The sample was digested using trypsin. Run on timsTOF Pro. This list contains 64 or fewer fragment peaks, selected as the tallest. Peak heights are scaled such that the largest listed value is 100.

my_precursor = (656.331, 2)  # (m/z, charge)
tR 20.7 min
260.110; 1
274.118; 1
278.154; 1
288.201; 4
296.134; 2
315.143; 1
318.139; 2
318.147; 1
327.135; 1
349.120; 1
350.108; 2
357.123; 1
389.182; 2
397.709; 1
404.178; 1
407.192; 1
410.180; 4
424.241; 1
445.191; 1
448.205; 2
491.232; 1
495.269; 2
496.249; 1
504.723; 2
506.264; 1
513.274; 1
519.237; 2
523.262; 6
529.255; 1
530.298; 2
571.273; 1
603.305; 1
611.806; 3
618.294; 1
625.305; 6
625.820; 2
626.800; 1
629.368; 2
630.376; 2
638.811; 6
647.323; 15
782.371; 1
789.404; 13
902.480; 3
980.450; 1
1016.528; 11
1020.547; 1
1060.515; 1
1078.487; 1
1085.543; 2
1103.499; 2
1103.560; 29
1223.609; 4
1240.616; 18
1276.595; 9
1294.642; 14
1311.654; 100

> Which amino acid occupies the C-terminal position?
Arginine (R)

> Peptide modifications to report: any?
Yes - carbamidomethylation on C6.

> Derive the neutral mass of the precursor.
M = (m/z − 1.00728) × 2 = 1310.647 Da.

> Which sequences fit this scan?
{"AHSNLC[Carbamidomethyl]VNQIR": "confident, 99%"}

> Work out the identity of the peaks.
288.201 → y2
530.298 → y4
629.368 → y5
789.404 → y6
902.480 → y7
1016.528 → y8
1103.560 → y9
1240.616 → y10
296.134 → b3
410.180 → b4
523.262 → b5
782.371 → b7
513.274 → y4-NH3
1085.543 → y9-H2O
1223.609 → y10-NH3
611.806 → y10-H2O++
495.269 → a5
647.323 → p-H2O++
1311.654 → p

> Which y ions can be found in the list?
y2, y4, y5, y6, y7, y8, y9 and y10.

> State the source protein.
Isovaleryl-CoA dehydrogenase, mitochondrial (CCNA_02254, A0A0H3C9D3), residues 97 to 107.